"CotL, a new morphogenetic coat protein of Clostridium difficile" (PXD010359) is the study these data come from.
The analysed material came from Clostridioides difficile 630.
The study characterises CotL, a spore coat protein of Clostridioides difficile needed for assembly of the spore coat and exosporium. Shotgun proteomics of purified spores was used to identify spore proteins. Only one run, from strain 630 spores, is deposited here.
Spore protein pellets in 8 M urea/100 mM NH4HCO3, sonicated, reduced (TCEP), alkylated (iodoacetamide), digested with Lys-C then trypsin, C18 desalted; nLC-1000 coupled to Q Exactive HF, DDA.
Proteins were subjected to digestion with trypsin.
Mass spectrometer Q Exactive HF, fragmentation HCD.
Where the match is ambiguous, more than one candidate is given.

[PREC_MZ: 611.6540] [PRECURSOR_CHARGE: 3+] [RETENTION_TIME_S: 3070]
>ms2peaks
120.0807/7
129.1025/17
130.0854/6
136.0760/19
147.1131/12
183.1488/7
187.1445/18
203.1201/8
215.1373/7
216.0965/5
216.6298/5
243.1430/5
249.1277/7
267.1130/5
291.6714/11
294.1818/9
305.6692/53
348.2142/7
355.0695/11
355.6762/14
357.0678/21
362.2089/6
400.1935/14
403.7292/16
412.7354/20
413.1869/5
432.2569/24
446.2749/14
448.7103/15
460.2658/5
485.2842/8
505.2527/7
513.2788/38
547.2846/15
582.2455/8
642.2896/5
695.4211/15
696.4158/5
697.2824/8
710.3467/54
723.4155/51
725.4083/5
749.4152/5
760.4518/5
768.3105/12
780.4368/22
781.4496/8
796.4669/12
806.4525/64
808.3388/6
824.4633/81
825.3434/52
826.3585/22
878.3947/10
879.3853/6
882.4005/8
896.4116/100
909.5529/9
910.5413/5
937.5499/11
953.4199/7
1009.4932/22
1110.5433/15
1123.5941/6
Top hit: [+57.0215]-GERIPLTIADYDREK [medium]; alternatively GE[+57.0215]RIPLTIADYDREK [very low]
Positional isomers that this scan does not fully resolve.
Annotated peaks, assuming the first: {"y1-H2O": 129.1025, "y1-NH3": 130.0854, "imm Y": 136.0760, "y1": 147.1131, "internal LT-CO": 187.1445, "internal LT": 215.1373, "a2": 216.0965, "y3++": 216.6298, "b5++": 305.6692, "y5++": 355.6762, "b6++": 362.2089, "b3": 400.1935, "b7-H2O++": 403.7292, "b7++": 412.7354, "y6++": 413.1869, "y3": 432.2569, "y7++": 448.7103, "a4": 485.2842, "y8++": 505.2527, "b4": 513.2788, "y4": 547.2846, "a6": 695.4211, "y5": 710.3467, "b6": 723.4155, "a7": 796.4669, "b7-H2O": 806.4525, "b7": 824.4633, "y7-H2O": 878.3947, "y7-NH3": 879.3853, "y7": 896.4116, "a8": 909.5529, "b8": 937.5499, "y8": 1009.4932, "y9": 1110.5433}